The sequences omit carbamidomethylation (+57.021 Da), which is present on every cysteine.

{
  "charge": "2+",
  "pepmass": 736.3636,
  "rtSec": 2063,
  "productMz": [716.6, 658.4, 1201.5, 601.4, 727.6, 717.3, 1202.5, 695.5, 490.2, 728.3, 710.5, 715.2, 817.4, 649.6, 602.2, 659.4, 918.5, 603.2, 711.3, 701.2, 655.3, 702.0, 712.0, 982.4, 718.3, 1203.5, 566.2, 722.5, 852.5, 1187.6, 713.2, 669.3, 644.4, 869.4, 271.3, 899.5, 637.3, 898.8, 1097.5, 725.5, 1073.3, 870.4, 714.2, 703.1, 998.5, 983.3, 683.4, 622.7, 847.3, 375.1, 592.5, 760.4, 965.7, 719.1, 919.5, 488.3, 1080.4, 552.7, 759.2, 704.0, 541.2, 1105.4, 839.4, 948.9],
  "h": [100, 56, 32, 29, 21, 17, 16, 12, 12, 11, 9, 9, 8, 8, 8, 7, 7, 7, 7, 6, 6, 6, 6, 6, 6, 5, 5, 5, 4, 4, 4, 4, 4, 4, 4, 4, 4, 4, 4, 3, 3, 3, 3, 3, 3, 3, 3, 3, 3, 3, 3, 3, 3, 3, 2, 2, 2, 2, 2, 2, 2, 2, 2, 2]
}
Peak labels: y3 (375.1), y4 (490.2), y5 (603.2), y7 (817.4), y8 (918.5), y9++ (552.7), y10 (1201.5), y10++ (601.4), y11++ (658.4), b6 (655.3), b8 (869.4), b9 (982.4), b10 (1097.5), b6-H2O (637.3), b10-NH3 (1080.4), parent-H2O++ (727.6), y8 M+1 (919.5), b9 M+1 (983.3), y10 M+1 (1202.5)
Top candidate: GVNPWTDVLDEAR, probability 99%
Mods: none; Error: +1.6 ppm; Intensity explained: 42%; Cleavages seen: 8 of 12; Residues whose order the peaks leave open: G1-V2, D7-V8, E11-R13

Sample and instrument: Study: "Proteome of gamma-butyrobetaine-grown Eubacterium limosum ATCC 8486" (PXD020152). Source organism: Eubacterium limosum. Conditions of this sample: strain: ATCC 8486; genome: CP019962.1; material: cells; treatment: gamma-butyrobetaine as growth substrate; dose: 50 mM; medium: defined anaerobic low salt medium. Protein cleavage by trypsin. Which instrument? Orbitrap Fusion. The fragment scans are low resolution (about ±0.5 m/z).